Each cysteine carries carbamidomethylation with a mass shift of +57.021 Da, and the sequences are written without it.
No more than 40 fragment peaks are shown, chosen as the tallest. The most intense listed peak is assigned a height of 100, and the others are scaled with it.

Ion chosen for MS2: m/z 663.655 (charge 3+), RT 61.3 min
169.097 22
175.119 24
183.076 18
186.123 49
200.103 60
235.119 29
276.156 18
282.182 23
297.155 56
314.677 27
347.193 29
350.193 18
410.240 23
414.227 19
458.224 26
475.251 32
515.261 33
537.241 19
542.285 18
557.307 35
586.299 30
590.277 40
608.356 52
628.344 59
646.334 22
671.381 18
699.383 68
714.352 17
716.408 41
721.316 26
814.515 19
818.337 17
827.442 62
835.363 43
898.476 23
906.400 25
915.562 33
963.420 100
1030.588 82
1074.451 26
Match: LPAQFAAQAQGANMDQAEK
Match probability: 95%
Not ruled out: none in contention
Mods: none
Intensity explained: 65%
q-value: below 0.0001
From protein: Signal recognition particle protein (ffh, Q1LIR0)
Protein positions: 361-379
Observed mass: 1987.943 Da
Order not shown by the fragments: L1-A3, E18-K19
Fragment ions: 169.10 internal PA | 200.10 internal AQ | 276.16 y2 | 282.18 b3 | 297.16 internal PAQ | 347.19 y3 | 410.24 b4 | 458.22 y4-NH3 | 475.25 y4 | 515.26 internal PAQFA | 537.24 y10-H2O(2+) | 557.31 b5 | 586.30 internal PAQFAA | 590.28 y5 | 628.34 b6 | 699.38 b7 | 721.32 y6 | 818.34 y7-NH3 | 827.44 b8 | 835.36 y7 | 898.48 b9 | 906.40 y8 | 963.42 y9 | 1074.45 y10-NH3

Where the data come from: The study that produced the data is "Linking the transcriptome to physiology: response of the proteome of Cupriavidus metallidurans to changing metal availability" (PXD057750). Origin (species): Cupriavidus metallidurans CH34. The sample: medium: Tris-buffered mineral salt medium with sodium gluconate. Cleavage enzyme: trypsin. Acquisition details: instrument Orbitrap Exploris 480, fragmentation HCD.